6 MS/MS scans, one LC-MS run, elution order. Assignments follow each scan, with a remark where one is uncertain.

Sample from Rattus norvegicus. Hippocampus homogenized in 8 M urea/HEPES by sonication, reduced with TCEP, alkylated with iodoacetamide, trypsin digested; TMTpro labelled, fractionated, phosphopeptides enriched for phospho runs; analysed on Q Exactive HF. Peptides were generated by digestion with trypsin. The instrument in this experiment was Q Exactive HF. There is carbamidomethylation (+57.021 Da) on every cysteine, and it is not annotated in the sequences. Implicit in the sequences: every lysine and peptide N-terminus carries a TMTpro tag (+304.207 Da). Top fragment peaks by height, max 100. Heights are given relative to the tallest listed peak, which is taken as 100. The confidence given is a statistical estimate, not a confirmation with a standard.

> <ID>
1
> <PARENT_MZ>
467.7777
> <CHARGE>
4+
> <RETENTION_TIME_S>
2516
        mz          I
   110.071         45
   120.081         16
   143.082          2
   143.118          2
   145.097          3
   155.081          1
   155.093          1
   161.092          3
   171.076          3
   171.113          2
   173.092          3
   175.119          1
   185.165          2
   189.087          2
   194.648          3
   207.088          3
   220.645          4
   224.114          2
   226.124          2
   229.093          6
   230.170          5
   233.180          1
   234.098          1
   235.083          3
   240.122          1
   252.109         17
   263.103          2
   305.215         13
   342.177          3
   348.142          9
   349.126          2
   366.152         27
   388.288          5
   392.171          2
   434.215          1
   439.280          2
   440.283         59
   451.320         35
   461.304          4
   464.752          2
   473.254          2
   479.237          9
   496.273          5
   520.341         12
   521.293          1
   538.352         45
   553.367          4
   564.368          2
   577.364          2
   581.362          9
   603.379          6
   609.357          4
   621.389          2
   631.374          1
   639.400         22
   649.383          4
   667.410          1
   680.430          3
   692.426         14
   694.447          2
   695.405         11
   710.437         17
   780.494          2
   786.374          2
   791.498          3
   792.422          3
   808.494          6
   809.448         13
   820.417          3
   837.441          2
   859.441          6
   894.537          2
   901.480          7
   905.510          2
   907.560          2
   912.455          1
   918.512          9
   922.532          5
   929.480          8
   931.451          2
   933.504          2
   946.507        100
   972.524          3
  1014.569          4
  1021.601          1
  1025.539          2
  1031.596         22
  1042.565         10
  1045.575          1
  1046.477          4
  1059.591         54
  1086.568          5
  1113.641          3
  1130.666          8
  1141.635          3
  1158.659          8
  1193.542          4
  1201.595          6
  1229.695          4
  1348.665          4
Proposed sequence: HNNLYLVATSK
Est. probability: 99%
Competing matches: none close
Calculated monoisotopic mass: 1867.0813 Da; Matched intensity: 58%; Protein: AP-1 complex subunit mu-1 (Ap1m1, Q32Q06); Protein's organism: Rattus norvegicus
Identified fragments: 110.071 Imm-H, 143.118 VA-CO internal, 145.097 AT-CO internal, 155.081 AT-H2O internal, 161.092 TS-CO internal, 171.076 TS-H2O internal, 171.113 VA internal, 173.092 AT internal, 189.087 TS internal, 229.093 NN internal, 305.215 cleaved tag, 342.177 NNL internal, 451.320 y1, 464.752 b5-H2O++, 520.341 y2-H2O, 521.293 b6-H2O++, 538.352 y2, 621.389 y3-H2O, 639.400 y3, 692.426 y4-H2O, 710.437 y4, 791.498 y5-H2O, 918.512 a5, 929.480 b5-NH3, 946.507 b5, 1031.596 a6, 1042.565 b6-NH3, 1059.591 b6, 1130.666 a7, 1141.635 b7-NH3, 1158.659 b7, 1229.695 b8

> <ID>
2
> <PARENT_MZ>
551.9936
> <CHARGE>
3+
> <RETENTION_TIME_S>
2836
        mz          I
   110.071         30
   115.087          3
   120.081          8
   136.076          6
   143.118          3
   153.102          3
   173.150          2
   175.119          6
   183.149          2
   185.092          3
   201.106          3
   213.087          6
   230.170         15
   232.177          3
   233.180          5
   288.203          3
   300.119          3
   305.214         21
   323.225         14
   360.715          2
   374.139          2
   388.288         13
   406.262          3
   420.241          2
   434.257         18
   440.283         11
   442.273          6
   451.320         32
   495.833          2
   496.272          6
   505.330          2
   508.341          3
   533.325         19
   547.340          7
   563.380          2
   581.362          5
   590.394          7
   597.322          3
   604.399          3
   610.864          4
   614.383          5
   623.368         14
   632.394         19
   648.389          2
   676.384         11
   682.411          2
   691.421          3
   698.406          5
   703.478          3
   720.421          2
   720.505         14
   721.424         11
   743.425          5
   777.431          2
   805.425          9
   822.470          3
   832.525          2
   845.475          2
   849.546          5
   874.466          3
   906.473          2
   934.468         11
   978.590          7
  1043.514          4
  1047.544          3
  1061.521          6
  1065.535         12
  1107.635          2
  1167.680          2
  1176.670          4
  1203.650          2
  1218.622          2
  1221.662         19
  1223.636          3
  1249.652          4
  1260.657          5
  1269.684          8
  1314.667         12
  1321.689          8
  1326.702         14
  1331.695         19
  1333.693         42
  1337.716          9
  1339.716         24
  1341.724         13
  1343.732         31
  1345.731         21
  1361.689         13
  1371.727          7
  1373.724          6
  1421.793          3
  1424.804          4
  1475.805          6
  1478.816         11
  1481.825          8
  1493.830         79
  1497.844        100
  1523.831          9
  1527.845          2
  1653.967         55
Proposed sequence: ELEEELRK
Est. probability: 80%
Competing matches: ELEEELKR [5%]
More than one sequence is compatible with the scan.
Identified fragments, taking the likeliest candidate: 305.214 cleaved tag, 406.262 a1, 434.257 b1, 451.320 y1, 547.340 b2, 590.394 y2-NH3, 610.864 y7++, 648.389 a3, 676.384 b3, 703.478 y3-NH3, 720.505 y3, 777.431 a4, 805.425 b4, 832.525 y4-NH3, 849.546 y4, 906.473 a5, 934.468 b5, 978.590 y5, 1047.544 b6, 1107.635 y6, 1203.650 b7, 1653.967 prec

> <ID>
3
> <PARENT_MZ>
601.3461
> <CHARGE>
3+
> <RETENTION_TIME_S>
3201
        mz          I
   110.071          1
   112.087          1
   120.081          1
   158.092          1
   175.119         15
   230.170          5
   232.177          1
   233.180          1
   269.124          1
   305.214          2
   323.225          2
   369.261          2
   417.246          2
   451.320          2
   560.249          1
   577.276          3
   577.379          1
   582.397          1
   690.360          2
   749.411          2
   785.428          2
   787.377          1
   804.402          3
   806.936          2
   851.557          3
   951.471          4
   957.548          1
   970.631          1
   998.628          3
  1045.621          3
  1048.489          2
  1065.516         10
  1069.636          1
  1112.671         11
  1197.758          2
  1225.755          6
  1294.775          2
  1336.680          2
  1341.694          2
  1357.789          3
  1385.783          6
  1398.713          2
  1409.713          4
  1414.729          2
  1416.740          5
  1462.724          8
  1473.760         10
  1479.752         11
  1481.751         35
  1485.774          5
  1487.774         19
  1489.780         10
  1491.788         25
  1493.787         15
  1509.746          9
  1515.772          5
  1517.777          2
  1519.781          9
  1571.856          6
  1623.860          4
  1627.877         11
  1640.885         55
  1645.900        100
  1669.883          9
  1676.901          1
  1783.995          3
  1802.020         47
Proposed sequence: KNFNICLER
Est. probability: 90%
Competing matches: none close
Calculated monoisotopic mass: 1801.0166 Da; Matched intensity: 25%; Protein: Rabphilin-3A (Rph3a, P47709); Protein's organism: Rattus norvegicus
Identified fragments: 112.087 Imm-R-NH3, 120.081 Imm-F, 158.092 y1-NH3, 175.119 y1, 305.214 cleaved tag, 369.261 b1++, 417.246 y3, 560.249 y4-NH3, 577.276 y4, 690.360 y5, 787.377 y6-NH3, 804.402 y6, 851.557 b2, 951.471 y7, 970.631 a3, 998.628 b3, 1048.489 y8-NH3, 1065.516 y8, 1112.671 b4, 1197.758 a5, 1225.755 b5, 1357.789 a6, 1385.783 b6, 1802.020 prec

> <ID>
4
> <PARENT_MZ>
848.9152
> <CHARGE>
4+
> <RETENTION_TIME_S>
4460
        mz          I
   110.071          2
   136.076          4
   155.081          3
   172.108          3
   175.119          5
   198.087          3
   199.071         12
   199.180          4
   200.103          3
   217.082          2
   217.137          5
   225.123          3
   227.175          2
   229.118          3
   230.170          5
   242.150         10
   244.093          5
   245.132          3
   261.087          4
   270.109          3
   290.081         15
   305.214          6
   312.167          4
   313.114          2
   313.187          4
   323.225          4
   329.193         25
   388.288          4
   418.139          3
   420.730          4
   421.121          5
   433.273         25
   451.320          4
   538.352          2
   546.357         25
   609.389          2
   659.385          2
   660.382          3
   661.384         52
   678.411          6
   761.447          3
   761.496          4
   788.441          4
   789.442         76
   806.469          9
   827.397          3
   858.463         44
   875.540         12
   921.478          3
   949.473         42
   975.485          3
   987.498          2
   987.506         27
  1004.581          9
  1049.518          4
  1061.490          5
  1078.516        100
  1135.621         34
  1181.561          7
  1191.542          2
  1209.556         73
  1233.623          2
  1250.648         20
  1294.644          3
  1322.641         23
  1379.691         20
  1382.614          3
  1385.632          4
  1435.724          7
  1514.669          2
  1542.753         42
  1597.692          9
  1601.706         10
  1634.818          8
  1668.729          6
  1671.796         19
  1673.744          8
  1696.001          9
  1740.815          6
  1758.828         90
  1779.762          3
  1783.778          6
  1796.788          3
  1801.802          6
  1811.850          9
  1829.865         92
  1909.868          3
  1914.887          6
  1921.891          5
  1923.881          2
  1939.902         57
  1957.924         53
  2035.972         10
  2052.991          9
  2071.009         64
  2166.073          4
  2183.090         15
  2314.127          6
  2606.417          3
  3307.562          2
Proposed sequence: QLDQCEMILQASEYEDMENKPGR
Est. probability: 99%
Competing matches: none close
Calculated monoisotopic mass: 3391.6344 Da; Matched intensity: 81%; Protein: 5'-deoxynucleotidase HDDC2 (Hddc2, A0ABK0L4Q4); Protein's organism: Rattus norvegicus
Identified fragments: 136.076 Imm-Y, 155.081 PG internal, 172.108 QA-CO internal, 175.119 y1, 199.071 SE-H2O internal, 199.180 IL-CO internal, 200.103 QA internal, 217.082 SE internal, 217.137 MI-CO internal, 227.175 IL internal, 229.118 LD internal, 242.150 LQ internal, 244.093 DQ internal, 245.132 MI internal, 290.081 CE internal, 305.214 cleaved tag, 312.167 y3-NH3, 313.187 LQA internal, 329.193 y3, 418.139 QCE internal, 421.121 CEM internal, 433.273 b1, 546.357 b2, 661.384 b3, 761.447 a4, 761.496 y4, 789.442 b4, 827.397 y11-H2O++, 875.540 y5, 921.478 a5, 949.473 b5, 1004.581 y6, 1061.490 b6-NH3, 1078.516 b6, 1135.621 y7, 1181.561 a7, 1191.542 b7-H2O, 1209.556 b7, 1233.623 y8-NH3, 1250.648 y8, 1294.644 a8, 1322.641 b8, 1379.691 y9, 1435.724 b9, 1542.753 y10, 1634.818 b11, 1671.796 y11, 1740.815 y12-H2O, 1758.828 y12, 1811.850 y13-H2O, 1829.865 y13, 1939.902 y14-H2O, 1957.924 y14, 2052.991 y15-H2O, 2071.009 y15, 2166.073 y16-H2O

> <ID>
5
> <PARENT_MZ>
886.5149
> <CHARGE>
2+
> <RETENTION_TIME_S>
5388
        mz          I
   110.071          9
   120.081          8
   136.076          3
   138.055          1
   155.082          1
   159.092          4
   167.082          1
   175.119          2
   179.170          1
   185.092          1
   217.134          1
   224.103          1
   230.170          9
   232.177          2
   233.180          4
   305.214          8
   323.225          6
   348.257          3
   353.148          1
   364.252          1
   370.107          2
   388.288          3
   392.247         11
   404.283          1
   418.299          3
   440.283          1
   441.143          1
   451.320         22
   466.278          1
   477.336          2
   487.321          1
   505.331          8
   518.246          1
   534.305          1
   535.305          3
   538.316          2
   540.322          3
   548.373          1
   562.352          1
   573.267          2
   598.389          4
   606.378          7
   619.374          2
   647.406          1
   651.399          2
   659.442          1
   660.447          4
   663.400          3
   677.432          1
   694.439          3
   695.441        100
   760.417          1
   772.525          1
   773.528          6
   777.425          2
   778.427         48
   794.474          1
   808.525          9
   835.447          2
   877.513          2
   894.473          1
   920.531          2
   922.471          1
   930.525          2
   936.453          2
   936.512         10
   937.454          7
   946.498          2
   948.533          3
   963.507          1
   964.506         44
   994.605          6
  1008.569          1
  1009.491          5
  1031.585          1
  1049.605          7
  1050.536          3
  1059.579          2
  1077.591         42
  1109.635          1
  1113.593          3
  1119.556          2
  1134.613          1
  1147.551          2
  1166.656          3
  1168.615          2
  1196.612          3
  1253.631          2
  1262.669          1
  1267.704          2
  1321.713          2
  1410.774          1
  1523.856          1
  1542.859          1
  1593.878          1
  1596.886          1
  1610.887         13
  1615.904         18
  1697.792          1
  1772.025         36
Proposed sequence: SLTGDWIPFK
Est. probability: 99%
Competing matches: none close
Calculated monoisotopic mass: 1771.0166 Da; Matched intensity: 67%; Protein: Tudor domain-containing protein 7 (Tdrd7, Q9R1R4); Protein's organism: Rattus norvegicus
Identified fragments: 120.081 Imm-F, 159.092 Imm-W, 305.214 cleaved tag, 364.252 a1, 392.247 b1, 451.320 y1, 477.336 a2, 487.321 b2-H2O, 505.331 b2, 598.389 y2, 606.378 b3, 663.400 b4, 677.432 y3-H2O, 695.441 y3, 760.417 b5-H2O, 778.427 b5, 808.525 y4, 877.513 prec-H2O++, 936.512 a6, 946.498 b6-H2O, 964.506 b6, 994.605 y5, 1059.579 b7-H2O, 1077.591 b7, 1109.635 y6, 1166.656 y7, 1267.704 y8, 1321.713 b9, 1772.025 prec

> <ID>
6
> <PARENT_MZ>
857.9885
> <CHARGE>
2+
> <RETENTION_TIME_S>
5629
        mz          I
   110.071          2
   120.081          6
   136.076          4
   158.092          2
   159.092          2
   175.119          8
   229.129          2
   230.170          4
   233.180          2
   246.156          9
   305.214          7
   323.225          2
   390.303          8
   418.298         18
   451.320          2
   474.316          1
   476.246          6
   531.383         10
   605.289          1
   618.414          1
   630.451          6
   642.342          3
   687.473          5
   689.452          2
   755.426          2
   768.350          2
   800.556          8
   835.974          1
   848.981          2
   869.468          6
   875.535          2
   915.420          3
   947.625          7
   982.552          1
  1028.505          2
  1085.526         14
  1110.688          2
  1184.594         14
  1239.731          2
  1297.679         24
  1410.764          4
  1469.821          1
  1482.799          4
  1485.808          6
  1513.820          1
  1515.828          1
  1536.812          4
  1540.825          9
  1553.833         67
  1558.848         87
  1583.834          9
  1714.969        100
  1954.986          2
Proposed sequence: IIVGLFYETEAR
Est. probability: 99%
Competing matches: none close
Calculated monoisotopic mass: 1713.9626 Da; Matched intensity: 54%; Protein: Gamma-aminobutyric acid type B receptor subunit 1 (Gabbr1, Q9Z0U4); Protein's organism: Rattus norvegicus
Identified fragments: 120.081 Imm-F, 136.076 Imm-Y, 158.092 y1-NH3, 175.119 y1, 229.129 y2-NH3, 246.156 y2, 305.214 cleaved tag, 390.303 a1, 418.298 b1, 476.246 y4, 531.383 b2, 605.289 y5, 630.451 b3, 687.473 b4, 768.350 y6, 800.556 b5, 848.981 prec-H2O++, 915.420 y7, 947.625 b6, 1028.505 y8, 1085.526 y9, 1110.688 b7, 1184.594 y10, 1239.731 b8, 1297.679 y11, 1469.821 b10, 1714.969 prec